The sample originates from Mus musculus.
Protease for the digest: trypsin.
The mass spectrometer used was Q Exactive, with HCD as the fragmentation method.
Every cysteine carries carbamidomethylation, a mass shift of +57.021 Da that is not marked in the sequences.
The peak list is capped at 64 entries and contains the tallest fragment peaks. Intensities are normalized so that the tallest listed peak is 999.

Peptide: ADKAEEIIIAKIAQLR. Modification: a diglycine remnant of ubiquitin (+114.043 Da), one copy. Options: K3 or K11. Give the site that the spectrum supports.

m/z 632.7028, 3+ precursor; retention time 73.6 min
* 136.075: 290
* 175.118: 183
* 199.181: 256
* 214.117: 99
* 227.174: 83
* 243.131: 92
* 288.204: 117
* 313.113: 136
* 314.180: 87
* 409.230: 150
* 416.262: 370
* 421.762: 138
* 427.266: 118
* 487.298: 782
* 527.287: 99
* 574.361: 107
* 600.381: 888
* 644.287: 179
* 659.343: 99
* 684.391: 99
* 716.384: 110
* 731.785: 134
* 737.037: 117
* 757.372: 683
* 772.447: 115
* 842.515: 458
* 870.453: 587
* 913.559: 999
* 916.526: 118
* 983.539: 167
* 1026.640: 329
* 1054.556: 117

Site = K11; peptide = ADKAEEIIIAK[GG]IAQLR. Ion evidence (b7 at 757.372, b8 at 870.453 and y7 at 913.559) fits K11, not K3.

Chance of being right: 0.99
Matched peaks: {"y1": 175.118, "int II-CO": 199.181, "int II": 227.174, "y2": 288.204, "int AK[GG]": 314.180, "y3": 416.262, "y6^2": 421.762, "int IAK[GG]": 427.266, "y4": 487.298, "y5": 600.381, "b6": 644.287, "b7": 757.372, "y6": 842.515, "b8": 870.453, "y7": 913.559, "b9": 983.539, "y8": 1026.640}